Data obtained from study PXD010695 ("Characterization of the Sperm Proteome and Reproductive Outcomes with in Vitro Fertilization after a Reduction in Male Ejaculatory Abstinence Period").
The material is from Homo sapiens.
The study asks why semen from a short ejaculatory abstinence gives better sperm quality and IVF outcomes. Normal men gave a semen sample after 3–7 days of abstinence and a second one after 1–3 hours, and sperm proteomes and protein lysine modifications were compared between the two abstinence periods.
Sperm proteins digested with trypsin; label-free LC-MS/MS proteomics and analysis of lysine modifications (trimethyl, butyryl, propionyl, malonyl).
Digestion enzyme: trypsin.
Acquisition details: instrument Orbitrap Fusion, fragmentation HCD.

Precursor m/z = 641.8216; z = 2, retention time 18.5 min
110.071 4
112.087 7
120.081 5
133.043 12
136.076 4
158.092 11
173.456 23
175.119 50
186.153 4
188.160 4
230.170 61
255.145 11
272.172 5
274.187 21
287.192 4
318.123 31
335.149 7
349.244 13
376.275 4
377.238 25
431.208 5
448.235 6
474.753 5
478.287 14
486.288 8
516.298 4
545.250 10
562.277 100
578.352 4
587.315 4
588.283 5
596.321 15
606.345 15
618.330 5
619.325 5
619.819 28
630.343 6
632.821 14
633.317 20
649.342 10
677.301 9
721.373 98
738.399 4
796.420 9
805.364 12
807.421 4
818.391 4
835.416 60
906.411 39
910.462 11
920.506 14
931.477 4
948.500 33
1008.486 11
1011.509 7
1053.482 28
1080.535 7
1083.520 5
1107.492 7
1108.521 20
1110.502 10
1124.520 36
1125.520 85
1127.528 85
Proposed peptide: [+229.1629]-FTQDNLC[+57.0215]R (0.99)
Molecular formula: C51[13C]4H88N15[15N]O17S
Precursor error: -4.1 ppm
Source protein: Tektin-4 (TEKT4, Q8WW24)
Location: 248-255
Taxon: Homo sapiens
Precursor neutral mass: 1281.629 Da
Residues the ladder does not order: none
Matched peaks: imm R-NH3 112.087 | imm F 120.081 | imm C(cam) 133.043 | y1-NH3 158.092 | y1 175.119 | whole tag 230.170 | y2-NH3 318.123 | y2 335.149 | a1 349.244 | b1 377.238 | y3-NH3 431.208 | y3 448.235 | b2 478.287 | y4-NH3 545.250 | y4 562.277 | a3 578.352 | b3 606.345 | prec-H2O++ 632.821 | prec-NH3++ 633.317 | y5 677.301 | b4 721.373 | y6 805.364 | a5 807.421 | b5-NH3 818.391 | b5 835.416 | y7 906.411 | a6 920.506 | b6-NH3 931.477 | b6 948.500 | a7 1080.535 | b7 1108.521